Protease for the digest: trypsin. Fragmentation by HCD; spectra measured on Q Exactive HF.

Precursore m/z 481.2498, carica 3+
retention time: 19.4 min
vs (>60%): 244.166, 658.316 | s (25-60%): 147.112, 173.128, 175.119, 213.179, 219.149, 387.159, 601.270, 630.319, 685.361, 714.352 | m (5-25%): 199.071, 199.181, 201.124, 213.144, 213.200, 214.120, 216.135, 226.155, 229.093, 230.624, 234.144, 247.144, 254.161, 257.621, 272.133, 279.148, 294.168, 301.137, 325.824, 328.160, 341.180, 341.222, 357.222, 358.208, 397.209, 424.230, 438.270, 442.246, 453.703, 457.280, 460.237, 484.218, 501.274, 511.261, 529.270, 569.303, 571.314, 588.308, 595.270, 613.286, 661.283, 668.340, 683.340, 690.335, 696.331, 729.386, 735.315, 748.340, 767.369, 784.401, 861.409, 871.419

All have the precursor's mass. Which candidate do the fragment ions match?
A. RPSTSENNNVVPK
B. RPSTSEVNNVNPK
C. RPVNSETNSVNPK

RPSTSEVNNVNPK, choice B. Ion matches (b and y): 6 for A, 11 for B and 8 for C.

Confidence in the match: very strong
Fragment annotation: 658.316 is b6, 244.166 is y2, 630.319 is a6, 147.112 is y1, 685.361 is y6, 358.208 is y3, 529.270 is b5, 511.261 is b5-H2O, 254.161 is b2, 501.274 is a5, 457.280 is y4, 328.160 is int VNN, 571.314 is y5, 668.340 is y6-NH3, 442.246 is b4, 341.180 is y3-NH3, 226.155 is y2-H2O, 871.419 is b8, 424.230 is b4-H2O
Probable second peptide in the scan: SIRPDNM(+15.99)SEYSK/3 at m/z 481.56, with 201.124 is b2, 234.144 is y2, 357.222 is b3, 397.209 is y3, 569.303 is b5, 683.340 is b6